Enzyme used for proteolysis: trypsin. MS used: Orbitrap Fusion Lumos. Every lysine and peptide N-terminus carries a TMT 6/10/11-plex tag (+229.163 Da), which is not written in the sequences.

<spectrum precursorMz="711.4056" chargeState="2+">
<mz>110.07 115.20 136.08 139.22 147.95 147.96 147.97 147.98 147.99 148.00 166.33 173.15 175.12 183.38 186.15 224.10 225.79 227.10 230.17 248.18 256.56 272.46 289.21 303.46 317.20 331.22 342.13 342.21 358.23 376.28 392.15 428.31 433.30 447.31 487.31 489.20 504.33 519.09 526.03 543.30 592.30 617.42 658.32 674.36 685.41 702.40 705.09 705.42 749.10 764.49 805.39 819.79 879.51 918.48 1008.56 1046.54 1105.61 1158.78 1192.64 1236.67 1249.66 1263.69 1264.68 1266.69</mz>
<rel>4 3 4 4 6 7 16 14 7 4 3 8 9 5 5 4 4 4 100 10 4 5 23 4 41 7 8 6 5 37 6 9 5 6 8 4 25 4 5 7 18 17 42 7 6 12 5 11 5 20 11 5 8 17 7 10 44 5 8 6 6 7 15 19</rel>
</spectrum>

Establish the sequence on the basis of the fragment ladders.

The precursor at m/z 711.4056 with charge 2+ has a neutral mass of 1420.797 Da.

Start at 19.018 (water plus a proton) and follow the y series from the C-terminus:
y1 376.28: +357.26 = K(+229.16)
y2 504.33: +128.05 = Q
y3 617.42: +113.09 = L/I
y4 764.49: +147.07 = F
y5 879.51: +115.02 = D
y6 1008.56: +129.05 = E
y7 1105.61: +97.05 = P
Delta mass, final y ion to intact peptide (MH+): 316.19 = S with the terminal +229.16

The b series is read from the N-terminus and starts from a proton (1.007):
b1 317.20: +316.19 = S with the terminal +229.16
b3 543.30: +226.10 = a gap that could be E + P
b4 658.32: +115.02 = D
b5 805.39: +147.07 = F
b6 918.48: +113.09 = L/I
b7 1046.54: +128.06 = Q
Interval from the last b ion to the full peptide (MH+ less H2O): 357.25 = K(+229.16)

The peptide in the match is SPEDFLQK, at 1420.797 Da by calculation. Note that the steps do not separate L from I.

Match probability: 0.99
Peaks accounted for:
m/z 227.10: int(PE)
m/z 230.17: intact tag
m/z 289.21: a1
m/z 317.20: b1
m/z 342.13: int(PED)
m/z 376.28: y1
m/z 392.15: int(EDF)
m/z 487.31: y2-NH3
m/z 504.33: y2
m/z 543.30: b3
m/z 617.42: y3
m/z 658.32: b4
m/z 702.40: parent-H2O^2
m/z 764.49: y4
m/z 805.39: b5
m/z 879.51: y5
m/z 918.48: b6
m/z 1008.56: y6
m/z 1046.54: b7
m/z 1105.61: y7